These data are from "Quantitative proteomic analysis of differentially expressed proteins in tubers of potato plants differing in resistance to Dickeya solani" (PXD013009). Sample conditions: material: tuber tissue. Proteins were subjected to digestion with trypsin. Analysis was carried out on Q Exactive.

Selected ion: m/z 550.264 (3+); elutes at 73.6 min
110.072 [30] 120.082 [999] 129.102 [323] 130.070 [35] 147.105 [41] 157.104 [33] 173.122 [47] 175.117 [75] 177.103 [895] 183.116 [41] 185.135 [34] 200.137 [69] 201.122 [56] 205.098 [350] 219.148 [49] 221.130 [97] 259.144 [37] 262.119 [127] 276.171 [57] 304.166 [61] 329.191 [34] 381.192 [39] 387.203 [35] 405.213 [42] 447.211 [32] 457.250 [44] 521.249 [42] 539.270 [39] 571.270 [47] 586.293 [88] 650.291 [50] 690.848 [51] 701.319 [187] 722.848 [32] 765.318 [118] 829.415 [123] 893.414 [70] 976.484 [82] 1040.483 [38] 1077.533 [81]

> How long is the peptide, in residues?
It contains 14 residues.

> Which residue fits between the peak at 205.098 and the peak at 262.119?
Observed difference: 57.021. Matching residue: glycine (G). Residue mass: 57.021.

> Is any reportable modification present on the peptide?
Yes, list oxidation on M13.

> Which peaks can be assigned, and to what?
imm F (120.08) | a2 (177.10) | b2 (205.10) | y6-CH4SO (701.32) | b3 (262.12) | y7-CH4SO (829.42) | y6 (765.32) | y5-CH4SO (586.29) | y8-CH4SO (976.48) | y9-CH4SO (1077.53) | y1 (175.12) | y7 (893.41) | internal GFV (304.17) | internal FK (276.17) | internal VT (201.12) | y12-CH4SO++ (690.85) | y5 (650.29) | y9++ (571.27) | y4-CH4SO (457.25) | internal GFVT (405.21) | y4 (521.25) | y9-CH4SO++ (539.27) | y8 (1040.48) | y3-CH4SO (329.19) | y7++ (447.21) | y12++ (722.85)

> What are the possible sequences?
GFGFVTFKDEQAM[Oxidation]R [confident, 99%]

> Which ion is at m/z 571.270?
The ion y9++ gives the peak at m/z 571.270; it corresponds to the last 9 residues (TFKDEQAMR), charge 2+.

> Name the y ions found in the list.
y1, y4, y5, y6, y7, y8, y9 and y12.

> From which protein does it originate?
Putative glycine-rich RNA binding protein-like (Q2VCI6), residues 48 to 61; number of other genes with the same peptide: 4.